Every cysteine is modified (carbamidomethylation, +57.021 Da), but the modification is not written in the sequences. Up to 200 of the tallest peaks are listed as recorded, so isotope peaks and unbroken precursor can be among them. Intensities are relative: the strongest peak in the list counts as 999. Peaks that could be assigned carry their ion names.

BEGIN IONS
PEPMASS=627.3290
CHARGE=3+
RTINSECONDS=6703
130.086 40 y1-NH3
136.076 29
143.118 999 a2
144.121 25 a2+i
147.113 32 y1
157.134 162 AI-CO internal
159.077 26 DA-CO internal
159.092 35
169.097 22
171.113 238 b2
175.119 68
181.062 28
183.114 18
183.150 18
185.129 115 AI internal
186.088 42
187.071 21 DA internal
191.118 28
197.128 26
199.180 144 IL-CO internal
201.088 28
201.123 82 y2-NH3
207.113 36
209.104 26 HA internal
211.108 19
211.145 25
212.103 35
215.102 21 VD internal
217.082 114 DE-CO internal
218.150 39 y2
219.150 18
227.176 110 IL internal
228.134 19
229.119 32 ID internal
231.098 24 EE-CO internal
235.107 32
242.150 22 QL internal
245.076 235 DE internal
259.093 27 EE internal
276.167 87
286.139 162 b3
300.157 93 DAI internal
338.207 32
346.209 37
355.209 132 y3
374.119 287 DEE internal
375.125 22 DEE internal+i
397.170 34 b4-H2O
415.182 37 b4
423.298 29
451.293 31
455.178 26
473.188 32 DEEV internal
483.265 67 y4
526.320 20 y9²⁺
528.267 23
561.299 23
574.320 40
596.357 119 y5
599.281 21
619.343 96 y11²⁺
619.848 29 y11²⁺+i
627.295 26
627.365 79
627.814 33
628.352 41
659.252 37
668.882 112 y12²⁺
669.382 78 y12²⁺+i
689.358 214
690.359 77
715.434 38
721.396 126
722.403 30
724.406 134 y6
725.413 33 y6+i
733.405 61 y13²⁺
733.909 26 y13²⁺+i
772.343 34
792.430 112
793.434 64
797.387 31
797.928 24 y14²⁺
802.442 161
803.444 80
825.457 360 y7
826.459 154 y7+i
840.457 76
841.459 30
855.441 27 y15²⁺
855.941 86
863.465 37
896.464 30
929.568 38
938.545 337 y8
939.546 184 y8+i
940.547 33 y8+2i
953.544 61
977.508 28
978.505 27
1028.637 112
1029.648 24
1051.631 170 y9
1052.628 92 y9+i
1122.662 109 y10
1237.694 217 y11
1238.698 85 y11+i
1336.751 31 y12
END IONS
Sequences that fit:
1. GIDEEVDAILTQLQHAK	confident
PTMs: none; Chemical formula: C81H134N22O29; Monoisotopic mass: 1878.9687 Da; Mass error: -1.9 ppm; Intensity explained: 69%; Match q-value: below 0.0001; Source protein: GTPase Era (era, A0ABX6ELK0); Location: 106-122; Residues the ladder does not order: G1-I2

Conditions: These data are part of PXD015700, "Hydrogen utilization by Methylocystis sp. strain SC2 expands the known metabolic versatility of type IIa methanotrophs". The sample originates from Methylocystis hydrogenophila. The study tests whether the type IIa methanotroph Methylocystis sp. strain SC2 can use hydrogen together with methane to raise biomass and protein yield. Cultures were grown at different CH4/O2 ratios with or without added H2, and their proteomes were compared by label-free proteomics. Recorded for this sample: strain: SC2; material: cells. Digestion was done with trypsin. The instrument in this experiment was Q Exactive.